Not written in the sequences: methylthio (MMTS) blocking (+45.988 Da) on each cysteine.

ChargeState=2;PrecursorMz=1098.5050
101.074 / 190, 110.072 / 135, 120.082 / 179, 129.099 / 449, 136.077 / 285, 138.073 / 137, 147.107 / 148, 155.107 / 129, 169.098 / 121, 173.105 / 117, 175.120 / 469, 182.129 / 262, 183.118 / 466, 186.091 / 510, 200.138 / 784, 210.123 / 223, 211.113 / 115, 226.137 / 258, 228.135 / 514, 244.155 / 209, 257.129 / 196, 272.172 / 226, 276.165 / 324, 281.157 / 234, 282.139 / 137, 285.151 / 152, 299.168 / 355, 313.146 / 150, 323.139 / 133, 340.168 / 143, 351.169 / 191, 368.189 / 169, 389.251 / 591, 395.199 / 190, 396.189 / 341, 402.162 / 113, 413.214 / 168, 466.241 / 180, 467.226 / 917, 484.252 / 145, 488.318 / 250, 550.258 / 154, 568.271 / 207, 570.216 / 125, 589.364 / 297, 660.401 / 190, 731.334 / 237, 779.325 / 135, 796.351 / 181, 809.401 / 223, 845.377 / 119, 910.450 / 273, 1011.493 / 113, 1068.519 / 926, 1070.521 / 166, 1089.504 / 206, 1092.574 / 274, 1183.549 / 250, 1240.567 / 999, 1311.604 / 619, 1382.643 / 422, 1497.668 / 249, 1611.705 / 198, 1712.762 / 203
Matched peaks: 175.120 is y1; 276.165 is y2; 389.251 is y3; 488.318 is y4; 589.364 is y5; 660.401 is y6; 809.401 is y7; 910.450 is y8; 1011.493 is y9; 1068.519 is y10; 1183.549 is y11; 1240.567 is y12; 1311.604 is y13; 1382.643 is y14; 1497.668 is y15; 1611.705 is y16; 1712.762 is y17; 228.135 is b2; 299.168 is b3; 413.214 is b4; 484.252 is b5; 210.123 is b2-H2O; 281.157 is b3-H2O; 395.199 is b4-H2O; 396.189 is b4-NH3; 466.241 is b5-H2O; 467.226 is b5-NH3; 568.271 is b6-NH3; 796.351 is b8-H2O; 200.138 is a2; 1089.504 is prec-H2O²⁺; 402.162 is ATND internal
Rank 1: QVANATNDAAGDGTTCATVLTR, 99%
Formula: C86H146N28O35S2; Calculated mass: 2194.9947 Da; Precursor error: +0.3 ppm; Intensity explained: 64%; Bonds covered: 20 of 21; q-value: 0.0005

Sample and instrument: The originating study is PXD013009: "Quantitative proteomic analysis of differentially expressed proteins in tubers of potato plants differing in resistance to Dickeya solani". The material is from Solanum tuberosum. Lyophilized tuber tissue solubilized in ammonium bicarbonate/SDS, acetone precipitated, Lys-C and trypsin digested; nanoACQUITY BEH C18 nano-LC (5-35% acetonitrile, 180 min) coupled to Q Exactive, data-dependent MS/MS. Sample conditions: material: tuber tissue. Protease used: trypsin. Spectra from Q Exactive.